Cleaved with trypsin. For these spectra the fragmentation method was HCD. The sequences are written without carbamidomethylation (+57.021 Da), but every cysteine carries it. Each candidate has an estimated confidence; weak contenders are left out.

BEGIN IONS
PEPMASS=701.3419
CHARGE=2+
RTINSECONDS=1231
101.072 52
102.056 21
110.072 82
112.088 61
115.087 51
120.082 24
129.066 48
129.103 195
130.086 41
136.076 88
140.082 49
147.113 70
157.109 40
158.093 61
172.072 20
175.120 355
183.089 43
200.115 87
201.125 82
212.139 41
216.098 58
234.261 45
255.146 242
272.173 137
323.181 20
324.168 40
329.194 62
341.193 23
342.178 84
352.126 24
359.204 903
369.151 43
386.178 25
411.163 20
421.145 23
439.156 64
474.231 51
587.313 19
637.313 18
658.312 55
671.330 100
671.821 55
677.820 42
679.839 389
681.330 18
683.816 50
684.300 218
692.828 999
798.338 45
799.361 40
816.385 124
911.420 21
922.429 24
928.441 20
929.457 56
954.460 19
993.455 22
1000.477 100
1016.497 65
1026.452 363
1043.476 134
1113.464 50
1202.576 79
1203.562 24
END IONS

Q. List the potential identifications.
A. (+43.01)-RGESLDNLDSPR
ID confidence: 99%

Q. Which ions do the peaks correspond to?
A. 175.120: y_1+ | 272.173: y_2+ | 359.204: y_3+ | 474.231: y_4+ | 587.313: y_5+ | 816.385: y_7+ | 929.457: y_8+ | 1016.497: y_9+ | 1202.576: y_11+ | 200.115: b_1+ | 386.178: b_3+ | 928.441: b_8+ | 1043.476: b_9+ | 157.109: y_1-H2O+ | 158.093: y_1-NH3+ | 255.146: y_2-NH3+ | 341.193: y_3-H2O+ | 342.178: y_3-NH3+ | 799.361: y_7-NH3+ | 369.151: b_3-NH3+ | 684.300: b_6-NH3+ | 798.338: b_7-NH3+ | 911.420: b_8-NH3+ | 1026.452: b_9-NH3+ | 1113.464: b_10-NH3+ | 692.828: parent-NH3++ | 201.125: SL internal | 102.056: imm E | 112.088: imm R-NH3

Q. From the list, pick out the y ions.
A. y1, y2, y3, y4, y5, y7, y8, y9 and y11.

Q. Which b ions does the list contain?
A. b1, b3, b8 and b9.